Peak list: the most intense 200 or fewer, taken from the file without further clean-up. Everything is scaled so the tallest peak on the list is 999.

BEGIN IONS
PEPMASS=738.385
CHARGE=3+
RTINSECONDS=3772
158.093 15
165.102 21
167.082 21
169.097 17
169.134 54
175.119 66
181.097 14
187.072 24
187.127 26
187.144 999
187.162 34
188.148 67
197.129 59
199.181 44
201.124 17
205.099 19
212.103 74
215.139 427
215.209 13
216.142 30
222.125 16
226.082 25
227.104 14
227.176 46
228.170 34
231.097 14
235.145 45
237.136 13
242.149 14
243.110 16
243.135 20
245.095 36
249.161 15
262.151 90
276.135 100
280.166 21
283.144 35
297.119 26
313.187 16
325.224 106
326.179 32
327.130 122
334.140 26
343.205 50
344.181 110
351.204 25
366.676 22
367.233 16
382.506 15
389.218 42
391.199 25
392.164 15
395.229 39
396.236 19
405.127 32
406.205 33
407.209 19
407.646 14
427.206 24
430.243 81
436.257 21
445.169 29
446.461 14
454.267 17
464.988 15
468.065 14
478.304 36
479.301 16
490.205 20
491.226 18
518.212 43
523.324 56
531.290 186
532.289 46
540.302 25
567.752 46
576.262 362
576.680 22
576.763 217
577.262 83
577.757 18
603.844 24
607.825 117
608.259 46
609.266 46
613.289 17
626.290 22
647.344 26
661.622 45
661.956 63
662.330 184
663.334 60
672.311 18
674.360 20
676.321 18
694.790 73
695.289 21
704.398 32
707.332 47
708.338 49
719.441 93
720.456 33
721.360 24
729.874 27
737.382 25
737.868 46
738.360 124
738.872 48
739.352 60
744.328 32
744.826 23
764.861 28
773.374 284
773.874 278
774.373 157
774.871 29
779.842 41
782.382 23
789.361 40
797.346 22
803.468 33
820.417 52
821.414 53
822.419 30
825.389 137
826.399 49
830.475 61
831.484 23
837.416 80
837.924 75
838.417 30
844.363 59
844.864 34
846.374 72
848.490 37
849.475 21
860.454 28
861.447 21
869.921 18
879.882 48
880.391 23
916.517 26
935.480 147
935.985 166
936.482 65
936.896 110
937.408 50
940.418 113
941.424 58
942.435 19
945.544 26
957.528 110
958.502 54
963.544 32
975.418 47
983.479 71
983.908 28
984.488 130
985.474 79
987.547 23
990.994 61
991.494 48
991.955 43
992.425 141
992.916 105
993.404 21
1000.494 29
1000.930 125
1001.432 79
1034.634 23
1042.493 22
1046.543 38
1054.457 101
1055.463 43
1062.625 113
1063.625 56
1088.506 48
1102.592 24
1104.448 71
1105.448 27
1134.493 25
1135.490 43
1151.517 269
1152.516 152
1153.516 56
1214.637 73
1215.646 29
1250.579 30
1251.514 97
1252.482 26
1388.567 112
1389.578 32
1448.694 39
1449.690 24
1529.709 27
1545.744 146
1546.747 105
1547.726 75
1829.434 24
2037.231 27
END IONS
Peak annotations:
y1-NH3: 158.093
PA internal: 169.097
y1: 175.119
a2: 187.144
a2 isotope: 188.148
b2-H2O: 197.129
TV internal: 201.124
PN internal: 212.103
b2: 215.139
b2 isotope: 216.142
EP internal: 227.104
VK internal: 228.170
LE internal: 243.135
PVK internal: 325.224
y3-NH3: 326.179
PND internal: 327.130
y3: 343.205
b3: 344.181
PPTV internal: 395.229
PPTV internal isotope: 396.236
y4: 430.243
EPVK internal: 454.267
y5: 531.290
y5 isotope: 532.289
b5: 540.302
y10-NH3++: 567.752
y10++: 576.262
y10++ isotope: 576.763
y10++ 2nd isotope: 577.262
y6: 662.330
y6 isotope: 663.334
y12++: 676.321
y14-NH3++: 764.861
y14++: 773.374
y14++ isotope: 773.874
y14++ 2nd isotope: 774.373
y14++ 3rd isotope: 774.871
y7: 825.389
y7 isotope: 826.399
y15++: 837.416
y15++ isotope: 837.924
y17++: 935.480
y17++ isotope: 935.985
y17++ 2nd isotope: 936.482
y8: 940.418
y8 isotope: 941.424
y8 2nd isotope: 942.435
b9-H2O: 945.544
b9: 963.544
b18++: 984.488
y18-H2O++: 990.994
y18-H2O++ isotope: 991.494
y9: 1054.457
y9 isotope: 1055.463
b10: 1062.625
b10 isotope: 1063.625
y10-NH3: 1134.493
y10: 1151.517
y10 isotope: 1152.516
y10 2nd isotope: 1153.516
y11: 1250.579
y13: 1448.694
y13 isotope: 1449.690
y14: 1545.744
y14 isotope: 1546.747
Ranked matches:
* TLEPVKPPTVPNDYMTSPAR (0.99)
Mods: none; Molecular formula: C98H157N25O31S; Share of listed intensity explained: 56%; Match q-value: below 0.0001; Observed mass: 2212.133 Da; Order not fixed by the main ion series: T1-L2, P4-V5

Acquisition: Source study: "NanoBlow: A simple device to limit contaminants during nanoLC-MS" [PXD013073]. Source species: Mus musculus. Experimental condition: material: brain tryptic digest; dose: 100 ng peptide injected. Proteins were subjected to digestion with trypsin. Setup: Q Exactive, HCD.